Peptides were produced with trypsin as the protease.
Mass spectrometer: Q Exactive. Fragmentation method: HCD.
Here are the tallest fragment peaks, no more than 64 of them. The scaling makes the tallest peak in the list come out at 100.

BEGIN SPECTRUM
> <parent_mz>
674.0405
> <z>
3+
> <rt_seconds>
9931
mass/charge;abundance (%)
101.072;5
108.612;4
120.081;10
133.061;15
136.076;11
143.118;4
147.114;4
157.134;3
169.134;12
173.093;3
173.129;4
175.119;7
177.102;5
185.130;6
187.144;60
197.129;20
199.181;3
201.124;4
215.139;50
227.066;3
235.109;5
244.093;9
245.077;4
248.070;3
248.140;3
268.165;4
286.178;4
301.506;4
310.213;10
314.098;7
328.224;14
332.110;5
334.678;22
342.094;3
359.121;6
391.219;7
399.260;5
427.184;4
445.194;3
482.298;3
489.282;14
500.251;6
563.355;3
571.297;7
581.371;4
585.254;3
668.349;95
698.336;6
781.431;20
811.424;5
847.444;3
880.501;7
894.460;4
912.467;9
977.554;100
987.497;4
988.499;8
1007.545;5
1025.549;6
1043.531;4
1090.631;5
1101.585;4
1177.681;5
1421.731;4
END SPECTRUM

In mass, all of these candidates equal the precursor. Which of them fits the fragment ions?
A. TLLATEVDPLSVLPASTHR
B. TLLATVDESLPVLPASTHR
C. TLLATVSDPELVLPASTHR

B

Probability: 99%
Fragment assignments: 175.119 y1 +R, 500.251 y4 +STH, 571.297 y5 +A, 668.349 y6 +P, 334.678 y6++, 781.431 y7 +L, 391.219 y7++, 880.501 y8 +V, 977.554 y9 +P, 489.282 y9++, 1090.631 y10 +L, 1177.681 y11 +S, 1421.731 y13 +DE, 811.424 y15++ +TV, 215.139 b2 +TL, 328.224 b3 +L, 399.260 b4 +A, 197.129 b2-H2O, 310.213 b3-H2O, 482.298 b5-H2O, 581.371 b6-H2O, 912.467 b9-H2O, 1025.549 b10-H2O, 187.144 a2, 157.134 int LA-CO, 173.093 int AT, 173.129 int TV-CO, 185.130 int LA, 201.124 int TV, 227.066 int DE-H2O, 245.077 int DE, 268.165 int LAT-H2O, 286.178 int LAT, 314.098 int DES-H2O, 332.110 int DES, 445.194 int TVDE